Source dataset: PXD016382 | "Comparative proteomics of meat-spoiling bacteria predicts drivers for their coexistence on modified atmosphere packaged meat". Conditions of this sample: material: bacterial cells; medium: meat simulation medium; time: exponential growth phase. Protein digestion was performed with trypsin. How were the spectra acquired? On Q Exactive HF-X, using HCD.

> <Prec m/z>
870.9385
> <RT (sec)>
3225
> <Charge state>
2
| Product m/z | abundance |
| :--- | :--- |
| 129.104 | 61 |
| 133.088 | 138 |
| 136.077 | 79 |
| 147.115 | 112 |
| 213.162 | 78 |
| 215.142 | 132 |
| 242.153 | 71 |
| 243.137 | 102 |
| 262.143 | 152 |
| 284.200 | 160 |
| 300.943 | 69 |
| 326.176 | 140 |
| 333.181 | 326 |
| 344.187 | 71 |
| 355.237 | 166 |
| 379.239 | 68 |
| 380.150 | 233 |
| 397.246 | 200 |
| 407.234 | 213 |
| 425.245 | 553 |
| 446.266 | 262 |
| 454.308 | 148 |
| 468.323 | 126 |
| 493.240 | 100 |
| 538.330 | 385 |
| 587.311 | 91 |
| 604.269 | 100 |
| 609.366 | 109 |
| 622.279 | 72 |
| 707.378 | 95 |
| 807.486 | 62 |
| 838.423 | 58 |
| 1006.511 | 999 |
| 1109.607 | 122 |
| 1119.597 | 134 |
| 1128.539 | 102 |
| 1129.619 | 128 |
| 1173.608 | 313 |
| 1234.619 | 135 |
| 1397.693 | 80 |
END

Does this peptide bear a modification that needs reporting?
Modifications to report: none.

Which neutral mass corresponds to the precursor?
Neutral mass: 1739.862 Da; formula: (m/z − 1.00728) × 2.

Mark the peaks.
y5 (493.240) | y7 (707.378) | y8 (838.423) | y10 (1006.511) | y11 (1119.597) | y12 (1234.619) | y13 (1397.693) | b2 (243.137) | b3 (344.187) | b5 (622.279) | b3-18 (326.176) | b5-18 (604.269) | a2 (215.142) | int(TYD) (380.150) | imm. Y (136.077)

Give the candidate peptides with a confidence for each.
{"ELTYDLPAMTISSSGR": "99%"}

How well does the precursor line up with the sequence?
Error in ppm: +12.9 (calculated m/z 870.9273).

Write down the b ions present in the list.
b2, b3 and b5.